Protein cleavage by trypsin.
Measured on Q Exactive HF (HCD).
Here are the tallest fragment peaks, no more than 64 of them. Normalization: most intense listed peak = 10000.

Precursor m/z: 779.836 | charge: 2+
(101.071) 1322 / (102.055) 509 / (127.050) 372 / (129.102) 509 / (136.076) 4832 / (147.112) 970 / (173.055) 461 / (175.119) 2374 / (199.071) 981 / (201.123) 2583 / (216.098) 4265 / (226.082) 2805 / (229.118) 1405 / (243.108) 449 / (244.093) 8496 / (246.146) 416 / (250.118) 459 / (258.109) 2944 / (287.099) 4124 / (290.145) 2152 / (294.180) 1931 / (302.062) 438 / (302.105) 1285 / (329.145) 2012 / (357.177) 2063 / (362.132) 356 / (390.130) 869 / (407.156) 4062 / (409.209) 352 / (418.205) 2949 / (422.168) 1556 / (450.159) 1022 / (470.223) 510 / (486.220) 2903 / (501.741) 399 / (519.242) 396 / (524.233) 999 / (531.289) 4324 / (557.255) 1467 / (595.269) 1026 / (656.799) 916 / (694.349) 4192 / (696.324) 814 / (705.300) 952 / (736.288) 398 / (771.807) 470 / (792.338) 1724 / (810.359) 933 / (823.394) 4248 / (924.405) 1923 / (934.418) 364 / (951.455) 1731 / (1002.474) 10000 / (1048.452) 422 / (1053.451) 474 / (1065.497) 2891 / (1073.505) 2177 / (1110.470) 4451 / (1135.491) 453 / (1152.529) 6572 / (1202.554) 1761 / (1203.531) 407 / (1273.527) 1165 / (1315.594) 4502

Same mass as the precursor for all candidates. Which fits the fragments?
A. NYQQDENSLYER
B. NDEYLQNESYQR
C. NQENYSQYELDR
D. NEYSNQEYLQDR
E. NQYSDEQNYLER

Final answer: D, NEYSNQEYLQDR. Tally of matched b and y ions: 1 for A, 2 for B, 6 for C, 13 for D and 4 for E.

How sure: fairly confident
Peak labels: 175.119 [y1] | 290.145 [y2] | 418.205 [y3] | 531.289 [y4] | 694.349 [y5] | 823.394 [y6] | 951.455 [y7] | 1065.497 [y8] | 1152.529 [y9] | 1315.594 [y10] | 244.093 [b2] | 407.156 [b3] | 736.288 [b6] | 226.082 [b2-H2O] | 390.130 [b3-NH3] | 216.098 [a2] | 243.108 [internal NQ] | 258.109 [internal QE] | 357.177 [internal LQD] | 101.071 [immonium Q] | 102.055 [immonium E] | 136.076 [immonium Y]